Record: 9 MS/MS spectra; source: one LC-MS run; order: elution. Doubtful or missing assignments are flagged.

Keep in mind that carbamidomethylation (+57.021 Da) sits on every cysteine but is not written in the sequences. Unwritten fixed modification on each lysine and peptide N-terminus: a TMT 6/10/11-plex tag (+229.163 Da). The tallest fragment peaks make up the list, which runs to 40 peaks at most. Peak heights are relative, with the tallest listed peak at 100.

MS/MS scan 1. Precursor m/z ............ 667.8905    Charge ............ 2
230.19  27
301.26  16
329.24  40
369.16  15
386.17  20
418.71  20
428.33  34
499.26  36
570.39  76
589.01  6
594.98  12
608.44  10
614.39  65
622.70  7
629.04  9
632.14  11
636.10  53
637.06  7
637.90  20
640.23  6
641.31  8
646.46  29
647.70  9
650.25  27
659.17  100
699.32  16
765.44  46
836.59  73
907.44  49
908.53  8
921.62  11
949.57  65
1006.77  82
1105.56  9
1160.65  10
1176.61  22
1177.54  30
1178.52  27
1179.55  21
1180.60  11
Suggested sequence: VVAHEALPNR
Estimated confidence: 99%
Alternative assignments: none
Calculated monoisotopic mass: 1333.7669 Da
Labelled peaks:
- 386.17: y3 +PNR
- 499.26: y4 +L
- 570.39: y5 +A
- 699.32: y6 +E
- 907.44: y8 +AH
- 329.24: b1 +V
- 428.33: b2 +V
- 765.44: b5 +AHE
- 949.57: b7 +AL
- 1160.65: b9 +PN
- 369.16: y3-NH3
- 301.26: a1
- 608.44: a4
- 418.71: y7^2+ or b6^2+
- 836.59: y7 or b6
- 659.17: precursor-H2O^2+
- 908.53: y8 isotope

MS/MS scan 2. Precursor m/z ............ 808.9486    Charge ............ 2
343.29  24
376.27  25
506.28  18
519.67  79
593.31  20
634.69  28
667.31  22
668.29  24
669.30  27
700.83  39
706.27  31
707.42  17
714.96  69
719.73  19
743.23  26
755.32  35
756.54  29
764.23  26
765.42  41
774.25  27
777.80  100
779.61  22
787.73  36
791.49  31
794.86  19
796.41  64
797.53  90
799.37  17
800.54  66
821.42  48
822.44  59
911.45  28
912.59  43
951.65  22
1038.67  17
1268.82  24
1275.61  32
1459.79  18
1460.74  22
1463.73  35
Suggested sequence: IYSLN(deam)EGYAK
Estimated confidence: 99%
Alternative assignments: none
Calculated monoisotopic mass: 1615.8863 Da
Protein's organism: Homo sapiens
Labelled peaks:
- 376.27: y1 +K
- 667.31: y4 +GYA
- 796.41: y5 +E
- 911.45: y6 +N(deam)
- 343.29: b1 +I
- 506.28: b2 +Y
- 593.31: b3 +S
- 706.27: b4 +L
- 821.42: b5 +N(deam)
- 707.42: b4 isotope

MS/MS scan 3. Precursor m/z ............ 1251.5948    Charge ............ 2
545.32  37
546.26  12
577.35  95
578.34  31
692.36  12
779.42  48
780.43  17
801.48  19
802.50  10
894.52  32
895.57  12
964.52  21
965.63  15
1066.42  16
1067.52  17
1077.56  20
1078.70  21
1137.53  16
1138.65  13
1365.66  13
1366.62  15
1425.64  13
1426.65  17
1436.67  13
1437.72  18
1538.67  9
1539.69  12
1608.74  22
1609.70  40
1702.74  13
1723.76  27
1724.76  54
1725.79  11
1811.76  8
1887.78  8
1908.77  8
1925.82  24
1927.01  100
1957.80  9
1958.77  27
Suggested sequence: LSDAGQYLCQAGDDSN(deam)SNK
Estimated confidence: 98%
Alternative assignments: none
Calculated monoisotopic mass: 2501.1746 Da
Protein's organism: Homo sapiens
Labelled peaks:
- 577.35: y3 +SNK
- 692.36: y4 +N(deam)
- 779.42: y5 +S
- 894.52: y6 +D
- 1066.42: y8 +GD
- 1137.53: y9 +A
- 1425.64: y11 +CQ
- 1538.67: y12 +L
- 1957.80: y16
- 545.32: b3 +LSD
- 801.48: b6 +AGQ
- 964.52: b7 +Y
- 1077.56: b8 +L
- 1365.66: b10 +CQ
- 1436.67: b11 +A
- 1608.74: b13 +GD
- 1723.76: b14 +D
- 1925.82: b16 +SN(deam)
- 1811.76: y14-H2O
- 1908.77: b16-NH3
- 546.26: b3 isotope
- 578.34: y3 isotope
- 780.43: y5 isotope
- 802.50: b6 isotope
- 895.57: y6 isotope
- 965.63: b7 isotope
- 1138.65: y9 isotope

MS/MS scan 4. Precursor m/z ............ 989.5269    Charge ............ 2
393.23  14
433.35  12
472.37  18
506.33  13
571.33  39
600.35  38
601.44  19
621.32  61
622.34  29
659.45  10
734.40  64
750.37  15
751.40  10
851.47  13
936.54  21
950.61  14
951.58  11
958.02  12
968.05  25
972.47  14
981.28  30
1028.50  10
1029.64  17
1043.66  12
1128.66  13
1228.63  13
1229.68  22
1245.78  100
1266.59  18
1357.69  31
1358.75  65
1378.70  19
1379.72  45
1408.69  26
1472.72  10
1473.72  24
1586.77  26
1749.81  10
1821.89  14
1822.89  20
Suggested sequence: YIDETVNSNIPTNLR
Estimated confidence: 99%
Alternative assignments: none
Calculated monoisotopic mass: 1977.0370 Da
Protein's organism: Homo sapiens
Labelled peaks:
- 600.35: y5
- 1028.50: y9
- 1228.63: y11 +TV
- 1357.69: y12 +E
- 1472.72: y13 +D
- 393.23: b1 +Y
- 506.33: b2 +I
- 621.32: b3 +D
- 750.37: b4 +E
- 851.47: b5 +T
- 950.61: b6 +V
- 1378.70: b10
- 601.44: y5 isotope
- 622.34: b3 isotope
- 951.58: b6 isotope

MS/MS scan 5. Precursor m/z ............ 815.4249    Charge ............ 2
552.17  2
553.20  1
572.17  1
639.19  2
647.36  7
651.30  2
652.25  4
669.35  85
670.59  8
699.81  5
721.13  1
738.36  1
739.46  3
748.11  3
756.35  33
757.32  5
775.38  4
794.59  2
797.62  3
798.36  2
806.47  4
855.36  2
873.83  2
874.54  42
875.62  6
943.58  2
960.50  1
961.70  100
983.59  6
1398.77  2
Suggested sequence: GFGGVQVSPPNENV
Estimated confidence: 90%
Alternative assignments: none
Calculated monoisotopic mass: 1628.8361 Da
Labelled peaks:
- 669.35: y6
- 756.35: y7 +S
- 855.36: y8 +V
- 983.59: y9 +Q
- 647.36: b5
- 775.38: b6 +Q
- 874.54: b7 +V
- 961.70: b8 +S
- 1398.77: b12
- 651.30: y6-H2O
- 652.25: y6-NH3
- 738.36: y7-H2O
- 739.46: y7-NH3
- 943.58: b8-H2O
- 806.47: precursor-H2O^2+
- 757.32: y7 isotope
- 875.62: b7 isotope

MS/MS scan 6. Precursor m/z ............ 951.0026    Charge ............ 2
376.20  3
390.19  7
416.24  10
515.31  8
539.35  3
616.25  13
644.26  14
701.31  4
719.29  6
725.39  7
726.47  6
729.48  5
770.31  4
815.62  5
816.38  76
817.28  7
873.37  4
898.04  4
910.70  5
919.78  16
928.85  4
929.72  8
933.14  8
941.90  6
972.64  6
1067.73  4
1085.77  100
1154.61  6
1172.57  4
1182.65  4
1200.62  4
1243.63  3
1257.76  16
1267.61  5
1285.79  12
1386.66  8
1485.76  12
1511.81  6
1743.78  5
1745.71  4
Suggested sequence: WVEGN(deam)GVLSLPEGTGR
Estimated confidence: 90%
Alternative assignments: none
Calculated monoisotopic mass: 1899.9893 Da
Protein's organism: Homo sapiens
Labelled peaks:
- 390.19: y4
- 616.25: y6 +PE
- 729.48: y7 +L
- 1085.77: y11
- 1200.62: y12 +N(deam)
- 1257.76: y13 +G
- 1386.66: y14 +E
- 1485.76: y15 +V
- 416.24: b1 +W
- 515.31: b2 +V
- 644.26: b3 +E
- 701.31: b4 +G
- 873.37: b6 +N(deam)G
- 972.64: b7 +V
- 1172.57: b9 +LS
- 1285.79: b10 +L
- 1511.81: b12 +PE
- 1182.65: y12-H2O
- 1154.61: b9-H2O
- 1267.61: b10-H2O
- 816.38: y8 or b5
- 941.90: precursor-H2O^2+

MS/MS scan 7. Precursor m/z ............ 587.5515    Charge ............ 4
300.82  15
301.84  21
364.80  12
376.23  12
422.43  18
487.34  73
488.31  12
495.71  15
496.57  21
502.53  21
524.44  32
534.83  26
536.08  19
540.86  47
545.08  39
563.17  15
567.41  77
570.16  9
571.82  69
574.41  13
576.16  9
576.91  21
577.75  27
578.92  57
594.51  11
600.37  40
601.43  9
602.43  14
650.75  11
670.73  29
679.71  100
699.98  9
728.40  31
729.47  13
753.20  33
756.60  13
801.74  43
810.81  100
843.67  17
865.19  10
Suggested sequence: EQLQDM(ox)GLVDLFSPEK and an aluminium ion in place of three protons (+23.958 Da), position not fixed by the fragments
Estimated confidence: 90%
Alternative assignments: none
Protein's organism: Homo sapiens
Labelled peaks:
- 376.23: y1 +K
- 602.43: y3 +PE
- 301.84: y3^2+
- 545.08: y7^2+
- 594.51: y8^2+ +V
- 650.75: y9^2+ +L
- 679.71: y10^2+ +G
- 753.20: y11^2+ +M(ox)
- 810.81: y12^2+ +D
- 487.34: b2 +EQ
- 600.37: b3 +L
- 728.40: b4 +Q
- 843.67: b5 +D
- 699.98: b10^2+
- 756.60: b11^2+ +L
- 571.82: b8-H2O^2+
- 488.31: b2 isotope
- 601.43: b3 isotope
- 729.47: b4 isotope

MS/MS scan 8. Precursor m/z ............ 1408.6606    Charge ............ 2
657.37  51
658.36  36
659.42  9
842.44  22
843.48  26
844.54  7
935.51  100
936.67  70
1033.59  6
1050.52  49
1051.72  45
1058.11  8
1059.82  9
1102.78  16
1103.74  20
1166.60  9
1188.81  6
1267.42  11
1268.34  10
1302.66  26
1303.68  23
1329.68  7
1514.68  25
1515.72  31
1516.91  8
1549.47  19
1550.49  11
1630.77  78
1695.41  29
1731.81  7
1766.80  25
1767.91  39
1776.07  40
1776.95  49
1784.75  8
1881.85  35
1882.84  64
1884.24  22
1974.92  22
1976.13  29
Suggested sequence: NVVDGQPFTN(deam)WYDN(deam)GSNQVAFGR
Estimated confidence: 70%
Alternative assignments: N(deam)VVDGQPFTNWYDN(deam)GSNQVAFGR (10%)
Labelled peaks for the first candidate:
- 935.51: y9
- 1050.52: y10 +N(deam)
- 1514.68: y13 +WYD
- 1974.92: y17
- 657.37: b4
- 842.44: b6 +GQ
- 1302.66: b10
- 1766.80: b13 +WYD
- 1881.85: b14 +N(deam)
- 1033.59: y10-NH3
- 936.67: y9 isotope
- 1303.68: b10 isotope

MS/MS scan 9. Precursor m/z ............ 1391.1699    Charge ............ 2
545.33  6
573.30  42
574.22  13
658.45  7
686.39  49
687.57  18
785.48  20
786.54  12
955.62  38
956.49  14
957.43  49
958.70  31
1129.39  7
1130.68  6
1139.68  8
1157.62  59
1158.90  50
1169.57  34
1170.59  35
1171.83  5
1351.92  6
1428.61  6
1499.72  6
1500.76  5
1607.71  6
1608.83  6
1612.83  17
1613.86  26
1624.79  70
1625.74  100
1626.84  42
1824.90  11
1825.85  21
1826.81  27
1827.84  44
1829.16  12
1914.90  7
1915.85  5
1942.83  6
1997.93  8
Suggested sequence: TLEIPGN(deam)SDPNMIPDGDFNSYVR
Estimated confidence: 90%
Alternative assignments: none
Calculated monoisotopic mass: 2780.3166 Da
Labelled peaks:
- 785.48: y6
- 957.43: y8 +GD
- 1169.57: y10 +PD
- 1624.79: y14
- 1826.81: y16 +SD
- 573.30: b3 +TLE
- 686.39: b4 +I
- 955.62: b7 +PGN(deam)
- 1157.62: b9 +SD
- 1499.72: b12 +PNM
- 1612.83: b13 +I
- 1824.90: b15 +PD
- 1607.71: y14-NH3
- 1139.68: b9-H2O
- 545.33: a3
- 658.45: a4
- 574.22: b3 isotope
- 687.57: b4 isotope
- 786.54: y6 isotope
- 956.49: b7 isotope
- 1500.76: b12 isotope
- 1608.83: y14-NH3 isotope

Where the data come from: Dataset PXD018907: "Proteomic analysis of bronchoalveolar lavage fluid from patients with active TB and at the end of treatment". The origin of the sample is Homo sapiens. Protease used: trypsin. Setup: Orbitrap Fusion Lumos, CID. Expect fragment mass errors of up to 0.5 m/z.